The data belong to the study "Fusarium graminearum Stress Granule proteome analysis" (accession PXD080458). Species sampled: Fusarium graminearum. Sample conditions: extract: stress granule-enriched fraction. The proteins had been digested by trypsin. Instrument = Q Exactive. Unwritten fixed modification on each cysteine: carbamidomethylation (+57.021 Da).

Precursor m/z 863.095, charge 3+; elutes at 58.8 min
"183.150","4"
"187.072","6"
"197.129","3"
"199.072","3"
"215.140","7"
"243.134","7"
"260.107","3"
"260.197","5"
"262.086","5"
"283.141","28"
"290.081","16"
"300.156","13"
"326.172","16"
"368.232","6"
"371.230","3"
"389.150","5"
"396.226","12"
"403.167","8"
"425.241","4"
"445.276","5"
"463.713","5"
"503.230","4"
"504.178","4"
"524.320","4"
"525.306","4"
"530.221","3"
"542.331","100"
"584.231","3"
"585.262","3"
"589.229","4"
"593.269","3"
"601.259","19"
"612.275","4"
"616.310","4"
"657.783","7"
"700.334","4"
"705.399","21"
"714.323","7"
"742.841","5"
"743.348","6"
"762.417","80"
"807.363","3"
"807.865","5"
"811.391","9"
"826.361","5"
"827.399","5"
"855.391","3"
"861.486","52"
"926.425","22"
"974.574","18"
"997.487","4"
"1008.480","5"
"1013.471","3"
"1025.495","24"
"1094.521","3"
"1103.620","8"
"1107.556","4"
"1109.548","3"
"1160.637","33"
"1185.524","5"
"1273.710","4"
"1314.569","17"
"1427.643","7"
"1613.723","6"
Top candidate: AKGDNDPLDVCEIGELVGYPGQIK
Probability correct: 99%
Formula: C112H179N29O39S
Calculated mass: 2586.2636 Da
Bond coverage: 15 of 23
Residues the ladder does not order: A1-D6, P7-L8, G21-Q22, I23-K24
Annotated peaks:
m/z 187.072: internal-GE
m/z 215.140: internal-EI-CO
m/z 243.134: internal-EI
m/z 260.107: internal-VC
m/z 260.197: y2
m/z 262.086: internal-CE-CO
m/z 283.141: internal-PGQ
m/z 290.081: internal-CE
m/z 300.156: internal-EIG
m/z 326.172: internal-DPL
m/z 371.230: y3-NH3
m/z 389.150: internal-VCE
m/z 396.226: internal-PGQI
m/z 403.167: internal-CEI
m/z 425.241: internal-PLDV
m/z 445.276: y4
m/z 463.713: b9++
m/z 504.178: internal-DVCE
m/z 525.306: y5-NH3
m/z 542.331: y5
m/z 584.231: b6-NH3
m/z 593.269: b11++
m/z 601.259: b6
m/z 657.783: b12++
m/z 705.399: y6
m/z 714.323: b13++
m/z 742.841: b14++
m/z 743.348: b14++ 13C
m/z 762.417: y7
m/z 807.363: b15++
m/z 807.865: b15++ 13C
m/z 811.391: b8
m/z 855.391: b16-NH3++
m/z 861.486: y8
m/z 926.425: b9
m/z 974.574: y9
m/z 1008.480: b10-NH3
m/z 1025.495: b10
m/z 1103.620: y10
m/z 1160.637: y11
m/z 1185.524: b11
m/z 1273.710: y12
m/z 1314.569: b12
m/z 1427.643: b13
m/z 1613.723: b15